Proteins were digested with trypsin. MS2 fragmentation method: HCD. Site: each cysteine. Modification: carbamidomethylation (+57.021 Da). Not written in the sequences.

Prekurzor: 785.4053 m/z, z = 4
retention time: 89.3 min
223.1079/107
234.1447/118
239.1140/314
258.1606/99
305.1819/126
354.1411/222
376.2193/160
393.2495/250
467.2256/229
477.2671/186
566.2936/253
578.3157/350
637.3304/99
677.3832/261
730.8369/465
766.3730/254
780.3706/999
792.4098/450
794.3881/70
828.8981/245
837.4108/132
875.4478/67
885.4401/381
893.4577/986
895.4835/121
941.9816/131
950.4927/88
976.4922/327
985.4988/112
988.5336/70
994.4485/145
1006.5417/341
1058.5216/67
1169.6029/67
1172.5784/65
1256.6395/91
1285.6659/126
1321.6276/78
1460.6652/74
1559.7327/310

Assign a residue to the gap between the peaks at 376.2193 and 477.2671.
Taking the difference yields 101.0478, in agreement with threonine (T), residue mass 101.0477.

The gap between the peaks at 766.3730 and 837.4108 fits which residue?
Between the peaks lies a gap of 71.0378, matching alanine (A), for which the residue mass is 71.0371.

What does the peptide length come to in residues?
Length: 29 residues.

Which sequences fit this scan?
THDLVAEAIEEHDVPILSYLTDVTTAASK - high, 99%

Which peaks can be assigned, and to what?
234.1447 -> y2+; 239.1140 -> b2+; 305.1819 -> y3+; 354.1411 -> b3+; 376.2193 -> y4+; 467.2256 -> b4+; 477.2671 -> y5+; 566.2936 -> b5+; 578.3157 -> y6+; 637.3304 -> b6+; 677.3832 -> y7+; 730.8369 -> b13++; 766.3730 -> b7+; 780.3706 -> b14++; 792.4098 -> y8+; 828.8981 -> b15++; 837.4108 -> b8+; 875.4478 -> y9-H2O+; 885.4401 -> b16++; 893.4577 -> y9+; 941.9816 -> b17++; 950.4927 -> b9+; 976.4922 -> b18-H2O++; 985.4988 -> b18++; 988.5336 -> y10-H2O+; 1006.5417 -> y10+; 1169.6029 -> y11+; 1256.6395 -> y12+; 1460.6652 -> b13+; 1559.7327 -> b14+